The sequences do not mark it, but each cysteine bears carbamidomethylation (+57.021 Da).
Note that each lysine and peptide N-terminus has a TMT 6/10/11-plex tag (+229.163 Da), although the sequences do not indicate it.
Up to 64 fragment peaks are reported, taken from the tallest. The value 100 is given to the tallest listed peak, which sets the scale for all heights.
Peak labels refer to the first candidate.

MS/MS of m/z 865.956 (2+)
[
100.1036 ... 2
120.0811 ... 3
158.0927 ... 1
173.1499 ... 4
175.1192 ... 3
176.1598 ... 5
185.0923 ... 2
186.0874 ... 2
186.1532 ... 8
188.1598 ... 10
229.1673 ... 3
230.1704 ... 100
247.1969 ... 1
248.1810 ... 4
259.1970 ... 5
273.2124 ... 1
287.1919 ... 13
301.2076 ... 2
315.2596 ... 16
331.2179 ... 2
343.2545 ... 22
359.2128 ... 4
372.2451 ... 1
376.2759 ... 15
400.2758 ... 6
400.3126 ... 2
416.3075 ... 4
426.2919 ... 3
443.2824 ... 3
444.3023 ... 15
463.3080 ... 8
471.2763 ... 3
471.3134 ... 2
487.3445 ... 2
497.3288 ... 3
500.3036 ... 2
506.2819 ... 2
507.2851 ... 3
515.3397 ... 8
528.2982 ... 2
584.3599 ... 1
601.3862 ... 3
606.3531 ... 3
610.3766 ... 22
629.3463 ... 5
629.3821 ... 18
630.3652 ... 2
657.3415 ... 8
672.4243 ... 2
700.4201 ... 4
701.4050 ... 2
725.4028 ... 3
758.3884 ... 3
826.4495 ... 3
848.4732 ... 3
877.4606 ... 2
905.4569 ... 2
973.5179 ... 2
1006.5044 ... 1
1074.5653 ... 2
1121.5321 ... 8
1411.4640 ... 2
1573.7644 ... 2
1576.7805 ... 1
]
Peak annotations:
m/z 376.2759: y1 +K
m/z 463.3080: y2 +S
m/z 610.3766: y3 +F
m/z 725.4028: y4 +D
m/z 826.4495: y5 +T
m/z 973.5179: y6 +F
m/z 1074.5653: y7 +T
m/z 287.1919: b1 +G
m/z 471.2763: b3 +PS
m/z 528.2982: b4 +G
m/z 657.3415: b5 +E
m/z 758.3884: b6 +T
m/z 905.4569: b7 +F
m/z 1006.5044: b8 +T
m/z 1121.5321: b9 +D
m/z 259.1970: a1
m/z 443.2824: a3
m/z 500.3036: a4
m/z 629.3463: a5
m/z 877.4606: a7
m/z 120.0811: immonium F
m/z 230.1704: intact tag
Peptide: GPSGETFTDFSK
Confidence: 99%
Mods: only the fixed ones
Molecular formula: C72[13C]8H121N15[15N]2O25
Calculated monoisotopic mass: 1729.8929 Da
Matched intensity: 54%
Backbone bonds with an ion: 10 of 11
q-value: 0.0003
Precursor neutral mass: 1729.897 Da
Stretches of unproven order: P2-S3

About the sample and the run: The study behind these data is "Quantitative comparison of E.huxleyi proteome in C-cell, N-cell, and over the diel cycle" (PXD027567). Sample species: Emiliania huxleyi. The proteins were cleaved with trypsin. Spectra from Q Exactive HF, fragmentation method HCD.